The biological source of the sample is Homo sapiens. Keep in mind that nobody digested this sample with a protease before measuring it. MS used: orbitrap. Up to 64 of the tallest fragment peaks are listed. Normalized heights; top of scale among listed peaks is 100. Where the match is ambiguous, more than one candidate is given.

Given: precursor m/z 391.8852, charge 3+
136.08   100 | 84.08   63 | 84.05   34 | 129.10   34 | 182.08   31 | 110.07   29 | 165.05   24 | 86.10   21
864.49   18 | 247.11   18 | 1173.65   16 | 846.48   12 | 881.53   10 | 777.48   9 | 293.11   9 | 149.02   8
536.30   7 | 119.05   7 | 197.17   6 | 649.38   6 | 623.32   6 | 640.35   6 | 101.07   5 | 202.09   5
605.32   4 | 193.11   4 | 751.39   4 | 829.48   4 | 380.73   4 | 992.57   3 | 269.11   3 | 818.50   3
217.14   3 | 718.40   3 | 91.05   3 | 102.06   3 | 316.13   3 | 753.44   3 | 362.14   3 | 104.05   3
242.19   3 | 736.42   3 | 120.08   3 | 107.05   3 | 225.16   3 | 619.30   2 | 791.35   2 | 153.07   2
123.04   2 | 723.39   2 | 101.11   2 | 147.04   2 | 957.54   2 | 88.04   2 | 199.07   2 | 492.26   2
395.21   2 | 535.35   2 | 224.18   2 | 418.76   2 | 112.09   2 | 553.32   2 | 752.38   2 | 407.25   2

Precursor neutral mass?
The neutral mass is 1172.634 Da, from (m/z − 1.00728) × 3.

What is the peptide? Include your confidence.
{"KLHRLESQY": "99%"}

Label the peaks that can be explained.
ion	m/z
Imm-E-H2O	84.05
Imm-K-NH3	84.08
Imm-L/I	86.10
Imm-Q	101.07
a1	101.11
Imm-E	102.06
Imm-H	110.07
Imm-R-NH3	112.09
Imm-Y	136.08
y1	182.08
b2-H2O	224.18
b2-NH3	225.16
b2	242.19
y2-NH3	293.11
b6-NH3^2	380.73
internal LHR	407.25
b4	535.35
internal HRLE	536.30
b6	777.48
b8	992.57

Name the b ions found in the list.
b2, b4, b6 and b8.

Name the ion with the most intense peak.
The ion Imm-Y accounts for m/z 136.08: the immonium ion of tyrosine.

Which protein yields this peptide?
Dystonin (DST, Q03001), residues 676 to 684.

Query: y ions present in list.
y1.